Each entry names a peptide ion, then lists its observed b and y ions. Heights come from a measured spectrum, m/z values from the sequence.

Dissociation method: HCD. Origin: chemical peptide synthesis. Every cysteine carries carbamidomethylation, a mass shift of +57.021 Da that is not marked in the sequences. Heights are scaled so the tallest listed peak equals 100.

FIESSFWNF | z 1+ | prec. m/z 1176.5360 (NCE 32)
166.086	8	y1
261.160	100	b2
280.129	40	y2
390.202	78	b3
466.208	20	y3
477.234	49	b4
564.266	23	b5
897.414	33	b7
1011.457	16	b8

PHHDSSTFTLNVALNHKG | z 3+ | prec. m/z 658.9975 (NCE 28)
204.134	7	y2
235.119	64	b2
341.193	16	y3
369.716	10	y7++
381.662	9	b7++
426.738	18	y8++
455.196	27	b8++
487.205	9	b4
505.720	44	b9++
562.262	16	b10++
568.320	21	y5
619.283	50	b11++
639.357	100	y6
668.818	17	b12++
738.426	34	y7
762.317	18	b7
852.469	75	y8
870.937	58	y16++
909.385	21	b8
965.553	12	y9
1010.433	24	b9
1123.517	11	b10

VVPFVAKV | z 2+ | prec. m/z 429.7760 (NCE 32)
118.086	10	y1
199.144	29	b2
246.181	32	y2
282.181	1	y5++
317.218	39	y3
330.708	100	y6++
416.287	40	y4
563.355	43	y5
660.408	50	y6

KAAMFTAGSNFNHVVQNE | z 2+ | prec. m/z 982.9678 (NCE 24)
148.060	5	y1
200.139	4	b2
262.103	20	y2
271.176	8	b3
390.162	40	y3
402.217	19	b4
489.230	25	y4
549.285	21	b5
588.299	6	y5
650.333	21	b6
689.322	35	b13++
721.370	24	b7
725.358	17	y6
738.856	48	b14++
778.392	5	b8
788.390	61	b15++
839.401	11	y7
852.420	100	b16++
865.424	8	b9
909.441	66	b17++
918.920	6	y17++
979.467	4	b10
986.469	5	y8
1100.512	6	y9
1126.535	7	b11
1240.578	5	b12
1244.565	19	y11
1315.603	9	y12
1377.637	8	b13
1416.650	12	y13
1476.705	9	b14
1575.774	9	b15

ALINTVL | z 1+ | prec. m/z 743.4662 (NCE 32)
185.128	100	b2
231.170	28	y2
298.213	73	b3
412.255	40	b4
513.303	72	b5
612.372	20	b6

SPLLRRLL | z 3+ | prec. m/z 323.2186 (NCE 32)
132.102	4	y1
185.092	2	b2
245.186	1	y2
279.198	36	y4++
284.184	2	b5++
335.740	98	y5++
392.282	100	y6++
401.287	6	y3
440.808	53	y7++
557.388	2	y4
670.472	2	y5
783.556	1	y6

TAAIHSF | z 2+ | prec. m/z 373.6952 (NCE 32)
166.086	100	y1
173.092	63	b2
244.129	9	b3
253.118	13	y2
390.177	99	y3
503.261	17	y4
574.298	52	y5
645.336	25	y6

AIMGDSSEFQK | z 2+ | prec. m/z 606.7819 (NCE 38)
147.113	33	y1
185.128	100	b2
275.171	41	y2
373.190	2	b4
422.240	89	y3
551.282	22	y4
638.314	26	y5
725.346	49	y6
840.373	23	y7
897.395	98	y8
1028.435	50	y9

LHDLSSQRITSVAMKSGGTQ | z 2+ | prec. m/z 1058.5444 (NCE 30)
147.076	29	y1
251.150	71	b2
366.177	83	b3
449.199	36	y5
577.294	63	y6
704.881	79	b13++
708.334	52	y7
770.401	40	b14++
779.372	73	y8
834.448	51	b15++
875.959	40	y17++
877.965	100	b16++
878.440	63	y9
906.475	35	b17++
933.473	41	y18++
934.986	40	b18++
985.510	63	b19++
1002.002	30	y19++
1337.717	73	b12
1408.754	73	b13
1539.795	54	b14

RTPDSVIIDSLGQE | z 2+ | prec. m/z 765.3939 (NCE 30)
148.060	13	y1
258.156	11	b2
276.119	37	y2
333.140	44	y3
385.214	27	b7++
441.756	30	b8++
446.225	15	y4
470.236	21	b4
499.269	17	b9++
533.257	10	y5
542.785	23	b10++
557.268	9	b5
627.838	5	b12++
648.284	9	y6
656.336	61	b6
691.867	1	b13++
761.368	9	y7
769.420	100	b7
874.452	4	y8
882.504	67	b8
997.531	53	b9
1084.563	48	b10
1197.647	73	b11
1254.669	46	b12
1272.632	1	y12
1382.727	4	b13